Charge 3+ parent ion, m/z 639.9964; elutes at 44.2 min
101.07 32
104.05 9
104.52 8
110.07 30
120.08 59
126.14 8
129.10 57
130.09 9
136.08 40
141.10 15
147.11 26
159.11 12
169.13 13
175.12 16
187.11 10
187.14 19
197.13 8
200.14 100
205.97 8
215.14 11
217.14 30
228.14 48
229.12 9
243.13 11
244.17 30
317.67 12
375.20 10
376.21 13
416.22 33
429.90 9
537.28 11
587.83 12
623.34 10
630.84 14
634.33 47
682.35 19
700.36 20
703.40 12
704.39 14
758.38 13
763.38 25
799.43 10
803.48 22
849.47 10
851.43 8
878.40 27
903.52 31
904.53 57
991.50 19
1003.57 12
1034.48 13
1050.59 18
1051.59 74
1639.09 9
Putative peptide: EIKDDVVQLDEPQFSR, probability 99%
Molecular formula: C83H132N22O30
Calculated monoisotopic mass: 1916.9480 Da
Explained intensity: 26%
Bond coverage: 9 of 15
Species: Saccharomyces cerevisiae
Termini: one end was not made by the enzyme
Marked peaks:
101.07 32 immonium Q
104.05 9 ?
104.52 8 ?
110.07 30 ?
120.08 59 immonium F
126.14 8 ?
129.10 57 ?
130.09 9 ?
136.08 40 ?
141.10 15 ?
147.11 26 ?
159.11 12 ?
169.13 13 ?
175.12 16 y1
187.11 10 ?
187.14 19 ?
197.13 8 ?
200.14 100 ?
205.97 8 ?
215.14 11 a2
217.14 30 ?
228.14 48 ?
229.12 9 ?
243.13 11 b2
244.17 30 ?
317.67 12 y5++
375.20 10 ?
376.21 13 ?
416.22 33 ?
429.90 9 ?
537.28 11 y4
587.83 12 ?
623.34 10 ?
630.84 14 ?
634.33 47 y5
682.35 19 b6-H2O
700.36 20 b6
703.40 12 ?
704.39 14 ?
758.38 13 ?
763.38 25 y6
799.43 10 b7
803.48 22 ?
849.47 10 ?
851.43 8 ?
878.40 27 y7
903.52 31 ?
904.53 57 ?
991.50 19 y8
1003.57 12 ?
1034.48 13 ?
1050.59 18 ?
1051.59 74 ?
1639.09 9 ?

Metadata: In terms of species, the sample is from Saccharomyces cerevisiae. The sample: material: mitochondria; genotype: wild type; method: Orbitrap Exploris 480, DDA positive mode. Peptides were generated by digestion with trypsin. The experiment used HCD for fragmentation.